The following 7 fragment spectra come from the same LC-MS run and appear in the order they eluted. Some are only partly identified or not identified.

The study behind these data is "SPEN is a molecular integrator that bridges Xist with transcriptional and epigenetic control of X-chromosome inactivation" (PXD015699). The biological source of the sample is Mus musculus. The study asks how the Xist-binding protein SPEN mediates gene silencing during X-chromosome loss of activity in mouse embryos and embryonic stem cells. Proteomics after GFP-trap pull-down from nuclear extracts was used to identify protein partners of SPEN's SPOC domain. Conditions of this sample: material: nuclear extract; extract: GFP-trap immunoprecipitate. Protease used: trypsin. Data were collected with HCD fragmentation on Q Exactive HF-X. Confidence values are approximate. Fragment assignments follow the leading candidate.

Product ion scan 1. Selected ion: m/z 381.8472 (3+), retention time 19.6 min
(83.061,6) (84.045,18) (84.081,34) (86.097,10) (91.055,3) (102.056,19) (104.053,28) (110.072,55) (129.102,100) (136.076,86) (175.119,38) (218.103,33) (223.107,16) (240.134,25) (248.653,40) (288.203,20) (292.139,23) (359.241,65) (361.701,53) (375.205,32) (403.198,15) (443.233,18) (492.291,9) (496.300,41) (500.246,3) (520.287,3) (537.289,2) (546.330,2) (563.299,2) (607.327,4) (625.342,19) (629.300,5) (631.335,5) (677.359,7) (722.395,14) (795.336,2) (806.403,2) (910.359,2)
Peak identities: nothing assigned
Top hit: unknown
Neutral mass: 1142.520 Da

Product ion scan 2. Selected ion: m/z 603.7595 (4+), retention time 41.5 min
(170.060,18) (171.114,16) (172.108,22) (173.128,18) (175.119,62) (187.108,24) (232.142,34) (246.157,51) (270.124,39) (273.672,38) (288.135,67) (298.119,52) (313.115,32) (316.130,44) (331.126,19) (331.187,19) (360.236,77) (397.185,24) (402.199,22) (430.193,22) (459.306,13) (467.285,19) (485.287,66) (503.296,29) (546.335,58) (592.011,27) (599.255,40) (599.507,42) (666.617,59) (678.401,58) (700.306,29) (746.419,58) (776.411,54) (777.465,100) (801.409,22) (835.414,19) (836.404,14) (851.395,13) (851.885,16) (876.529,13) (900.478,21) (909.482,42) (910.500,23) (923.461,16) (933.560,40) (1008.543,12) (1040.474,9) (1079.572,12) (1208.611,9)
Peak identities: nothing assigned
Top hit: unidentified
Neutral mass: 2411.009 Da
Seems to contain ions of: SAVTGGKEAVYSGVQSLR [z=3] - y(1) 175.119, y(4) 503.296, y(7) 746.419, b(9) 801.409, b(10) 900.478, y(8) 909.482, y(9) 1008.543

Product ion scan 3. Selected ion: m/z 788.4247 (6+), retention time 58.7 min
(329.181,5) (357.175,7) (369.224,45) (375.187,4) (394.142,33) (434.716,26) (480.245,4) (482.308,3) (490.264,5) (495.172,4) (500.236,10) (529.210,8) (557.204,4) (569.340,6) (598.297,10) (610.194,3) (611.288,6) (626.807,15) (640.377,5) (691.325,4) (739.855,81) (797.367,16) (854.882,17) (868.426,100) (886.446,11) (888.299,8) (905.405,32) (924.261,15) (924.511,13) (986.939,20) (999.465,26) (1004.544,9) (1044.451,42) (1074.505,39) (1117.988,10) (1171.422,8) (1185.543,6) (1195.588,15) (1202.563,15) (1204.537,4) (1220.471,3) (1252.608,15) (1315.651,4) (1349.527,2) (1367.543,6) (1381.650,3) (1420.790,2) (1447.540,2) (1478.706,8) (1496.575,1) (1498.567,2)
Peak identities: nothing assigned
Top hit: unidentified
Neutral mass: 4724.505 Da
Seems to contain ions of: MFDYTDDPEGPVMPGSHSVER [z=3] - b(3) 394.142, y(4) 490.264, b(4) 557.204, y(8) 868.426, y(9) 999.465, b(10) 1171.422, y(11) 1195.588, y(12) 1252.608, b(12) 1367.543, y(13) 1381.650, y(14) 1478.706

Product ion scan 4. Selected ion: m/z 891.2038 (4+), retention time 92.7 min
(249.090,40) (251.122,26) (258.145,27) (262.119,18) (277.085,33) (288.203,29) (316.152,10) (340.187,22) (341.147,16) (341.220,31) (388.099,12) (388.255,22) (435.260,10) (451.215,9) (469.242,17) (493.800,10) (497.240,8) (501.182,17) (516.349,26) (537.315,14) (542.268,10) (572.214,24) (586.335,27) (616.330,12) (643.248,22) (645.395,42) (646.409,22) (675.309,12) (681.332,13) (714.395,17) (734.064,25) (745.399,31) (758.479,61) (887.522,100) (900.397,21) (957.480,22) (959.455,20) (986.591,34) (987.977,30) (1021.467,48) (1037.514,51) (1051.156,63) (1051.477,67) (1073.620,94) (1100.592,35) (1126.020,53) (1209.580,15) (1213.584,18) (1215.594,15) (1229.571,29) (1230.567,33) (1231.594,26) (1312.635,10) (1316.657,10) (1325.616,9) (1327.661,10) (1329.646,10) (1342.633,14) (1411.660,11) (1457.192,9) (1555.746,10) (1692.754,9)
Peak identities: nothing assigned
Top hit: no peptide assigned
Neutral mass: 3560.786 Da

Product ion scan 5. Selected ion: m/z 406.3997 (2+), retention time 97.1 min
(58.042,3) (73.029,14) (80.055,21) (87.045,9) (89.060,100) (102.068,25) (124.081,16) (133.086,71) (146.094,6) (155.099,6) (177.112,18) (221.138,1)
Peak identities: nothing assigned
Top hit: unknown
Neutral mass: 810.785 Da

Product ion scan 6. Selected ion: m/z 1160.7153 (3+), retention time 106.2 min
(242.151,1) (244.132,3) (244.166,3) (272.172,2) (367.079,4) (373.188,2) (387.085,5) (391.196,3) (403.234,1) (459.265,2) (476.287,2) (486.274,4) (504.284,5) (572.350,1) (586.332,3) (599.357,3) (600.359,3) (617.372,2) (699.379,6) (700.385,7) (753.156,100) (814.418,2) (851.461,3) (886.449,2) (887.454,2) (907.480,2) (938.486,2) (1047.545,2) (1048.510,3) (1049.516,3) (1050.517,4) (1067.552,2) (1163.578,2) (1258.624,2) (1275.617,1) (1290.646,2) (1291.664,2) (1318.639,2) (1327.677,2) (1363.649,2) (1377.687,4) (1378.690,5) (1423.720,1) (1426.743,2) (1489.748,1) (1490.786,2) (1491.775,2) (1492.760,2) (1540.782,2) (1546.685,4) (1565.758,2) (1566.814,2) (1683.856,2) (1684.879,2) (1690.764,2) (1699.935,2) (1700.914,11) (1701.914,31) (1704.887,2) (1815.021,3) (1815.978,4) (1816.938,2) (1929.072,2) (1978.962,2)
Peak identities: nothing assigned
Top hit: unknown
Neutral mass: 3479.124 Da

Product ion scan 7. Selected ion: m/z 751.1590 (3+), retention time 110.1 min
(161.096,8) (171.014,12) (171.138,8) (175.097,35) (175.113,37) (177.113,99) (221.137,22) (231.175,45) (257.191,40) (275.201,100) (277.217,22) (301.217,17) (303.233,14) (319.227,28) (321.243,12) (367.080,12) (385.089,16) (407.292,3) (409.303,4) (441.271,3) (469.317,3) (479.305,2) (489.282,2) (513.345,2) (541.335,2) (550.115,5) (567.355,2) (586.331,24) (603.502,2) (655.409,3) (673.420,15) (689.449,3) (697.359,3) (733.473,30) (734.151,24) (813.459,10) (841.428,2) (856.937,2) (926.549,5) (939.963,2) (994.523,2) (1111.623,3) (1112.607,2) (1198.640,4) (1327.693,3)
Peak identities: nothing assigned
Top hit: not identified
Neutral mass: 2250.455 Da